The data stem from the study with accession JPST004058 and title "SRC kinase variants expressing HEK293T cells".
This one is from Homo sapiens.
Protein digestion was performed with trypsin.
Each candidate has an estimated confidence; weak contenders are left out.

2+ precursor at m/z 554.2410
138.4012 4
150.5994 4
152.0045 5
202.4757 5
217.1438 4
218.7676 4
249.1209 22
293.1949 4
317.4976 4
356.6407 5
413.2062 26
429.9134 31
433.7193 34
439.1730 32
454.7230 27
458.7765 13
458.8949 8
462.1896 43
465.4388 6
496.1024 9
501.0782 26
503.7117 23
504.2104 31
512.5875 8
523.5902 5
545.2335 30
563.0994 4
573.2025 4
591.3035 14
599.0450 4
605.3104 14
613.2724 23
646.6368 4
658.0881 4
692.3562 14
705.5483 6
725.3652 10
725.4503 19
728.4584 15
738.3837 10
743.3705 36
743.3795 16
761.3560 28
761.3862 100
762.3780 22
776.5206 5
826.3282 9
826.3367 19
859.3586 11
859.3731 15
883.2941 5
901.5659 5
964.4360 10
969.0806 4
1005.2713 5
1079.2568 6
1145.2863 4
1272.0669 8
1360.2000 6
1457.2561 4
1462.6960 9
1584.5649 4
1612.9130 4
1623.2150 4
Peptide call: TFS(ph)STESLR
Estimated confidence: very likely
Other contenders: none close
Modifications: phosphorylation on S3 | Error: +2.6 ppm | Matched intensity: 25% | Protein match: Golgin subfamily A member 2 (GOLGA2, Q08379) | Protein positions: 120-128 | Observed mass: 1106.467 Da | Residues the ladder does not order: S4-R9
Assignments:
249.1209  b(2)
454.7230  y(8)-H3PO4++
503.7117  y(8)++
545.2335  parent-H2O++
692.3562  y(6)
761.3862  y(7)-H3PO4
859.3586  y(7)